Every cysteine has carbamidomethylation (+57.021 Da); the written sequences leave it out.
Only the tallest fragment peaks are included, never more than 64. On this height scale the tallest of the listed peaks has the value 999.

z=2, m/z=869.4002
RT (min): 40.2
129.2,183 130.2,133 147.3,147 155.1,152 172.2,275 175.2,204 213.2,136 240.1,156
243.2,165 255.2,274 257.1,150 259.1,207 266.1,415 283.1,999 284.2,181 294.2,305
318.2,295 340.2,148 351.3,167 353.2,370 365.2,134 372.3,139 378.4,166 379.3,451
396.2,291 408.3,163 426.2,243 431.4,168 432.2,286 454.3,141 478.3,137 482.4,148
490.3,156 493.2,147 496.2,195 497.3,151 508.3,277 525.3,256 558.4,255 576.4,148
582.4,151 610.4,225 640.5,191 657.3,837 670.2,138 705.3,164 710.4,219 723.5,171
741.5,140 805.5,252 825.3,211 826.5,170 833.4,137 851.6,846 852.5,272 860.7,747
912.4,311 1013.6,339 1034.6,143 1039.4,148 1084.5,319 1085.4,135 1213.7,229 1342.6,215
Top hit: [Delta:H(2)C(2)]-QQIEEATSDYDREK
Estimated confidence: probable
Calculated mass: 1736.7853 Da; Precursor mass error: +0.3 ppm; Intensity explained: 42%; Observed mass: 1736.786 Da; Residues whose order the peaks leave open: Y10-D11, R12-E13
Peak assignments:
mz,ion
283.1,b2
860.7,p-18(2+)
379.3,b3-17
266.1,b2-17
1013.6,y8
1084.5,y9
912.4,y7
396.2,b3
432.2,y3
508.3,b4-17
255.2,a2
525.3,b4
1213.7,y10
710.4,y5
1342.6,y11
825.3,y6
259.1,y2-17
129.2,y1-18
155.1,b1
147.3,y1
1085.4,y9 13C

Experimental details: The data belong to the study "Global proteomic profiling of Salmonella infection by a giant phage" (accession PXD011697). Organism: Salmonella phage SPN3US. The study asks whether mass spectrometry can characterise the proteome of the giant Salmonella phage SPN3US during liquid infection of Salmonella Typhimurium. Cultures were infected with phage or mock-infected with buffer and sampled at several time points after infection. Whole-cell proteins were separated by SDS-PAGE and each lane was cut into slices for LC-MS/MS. Experimental condition: material: cells; medium: M9CA medium with glucose. Peptides were generated by digestion with trypsin. Acquired on Orbitrap Fusion Lumos. Fragment m/z values are accurate only to about 0.5.